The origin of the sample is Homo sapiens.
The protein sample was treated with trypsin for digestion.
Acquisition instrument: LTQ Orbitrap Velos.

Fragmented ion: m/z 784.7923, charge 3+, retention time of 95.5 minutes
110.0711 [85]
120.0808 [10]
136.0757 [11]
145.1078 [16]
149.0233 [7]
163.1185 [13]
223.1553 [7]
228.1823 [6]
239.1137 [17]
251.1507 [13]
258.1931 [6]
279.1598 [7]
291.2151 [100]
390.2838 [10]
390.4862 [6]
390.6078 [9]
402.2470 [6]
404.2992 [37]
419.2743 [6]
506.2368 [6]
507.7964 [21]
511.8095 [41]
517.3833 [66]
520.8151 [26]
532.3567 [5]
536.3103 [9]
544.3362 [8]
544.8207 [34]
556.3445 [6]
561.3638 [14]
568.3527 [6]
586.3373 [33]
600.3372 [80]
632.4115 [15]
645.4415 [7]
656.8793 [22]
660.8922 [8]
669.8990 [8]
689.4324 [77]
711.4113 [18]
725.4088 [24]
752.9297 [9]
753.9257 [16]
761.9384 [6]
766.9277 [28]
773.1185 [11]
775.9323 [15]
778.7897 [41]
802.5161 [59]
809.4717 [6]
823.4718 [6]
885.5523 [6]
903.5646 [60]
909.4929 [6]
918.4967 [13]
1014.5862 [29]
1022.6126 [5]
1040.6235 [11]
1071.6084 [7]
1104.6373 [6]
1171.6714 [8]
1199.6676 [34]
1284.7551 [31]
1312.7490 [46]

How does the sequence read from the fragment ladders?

In neutral form, the 3+ precursor at m/z 784.7923 has a mass of 2351.355 Da.

Stepping through the y ions from the C-terminus, beginning from water plus a proton (19.018):
y1 291.2151: +272.1973 = K(+144.10)
y2 404.2992: +113.0841 = L/I
y3 517.3833: +113.0841 = L/I
y4 632.4115: +115.0282 = D
y5 689.4324: +57.0209 = G
y6 802.5161: +113.0837 = L/I
y7 903.5646: +101.0485 = T
y8 1040.6235: +137.0589 = H
End of the y ladder to MH+: 1311.74 = an unresolved gap

b series, N-terminal residue first, counted from a proton (1.007):
b1 258.1931: +257.1858 = L/I with the terminal +144.10
b3 561.3638: +303.1707 = a gap that could be F + R
b? 1014.5862: +453.2224 = an unresolved gap
b? 1071.6084: +57.0222 = G
b? 1199.6676: +128.0592 = Q
b? 1312.7490: +113.0814 = L/I

Putting the steps together: [+144.1021]-L[gap 303.1707][gap 453.2224]GQLHTLGDLLK[+144.1021]. This is not a full sequence. L is written for L/I.

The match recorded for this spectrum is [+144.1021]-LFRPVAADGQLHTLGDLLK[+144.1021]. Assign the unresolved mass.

303.1707 Da is FR, whose residues add up to 303.170.
453.2224 Da is PVAAD, whose residues add up to 453.222.
The peptide's calculated mass is 2351.357 Da.

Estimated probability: 99%
Labelled peaks:
291.2151 y1
404.2992 y2
517.3833 y3
632.4115 y4
689.4324 y5
802.5161 y6
903.5646 y7
1040.6235 y8
520.8151 y8++
669.8990 y11++
258.1931 b1
561.3638 b3
1014.5862 b8
507.7964 b8++
1071.6084 b9
536.3103 b9++
1199.6676 b10
600.3372 b10++
1312.7490 b11
656.8793 b11++
725.4088 b12++
775.9323 b13++
918.4967 b16++
885.5523 y7-H2O
1022.6126 y8-H2O
511.8095 y8-H2O++
568.3527 y9-H2O++
660.8922 y11-H2O++
753.9257 y13-H2O++
544.3362 b3-NH3
766.9277 b13-H2O++
823.4718 b14-H2O++
909.4929 b16-H2O++
1171.6714 a10
1284.7551 a11
778.7897 p-H2O+++
223.1553 internal LH-CO
239.1137 internal HT
251.1507 internal LH
110.0711 imm(H)
120.0808 imm(F)
145.1078 intact tag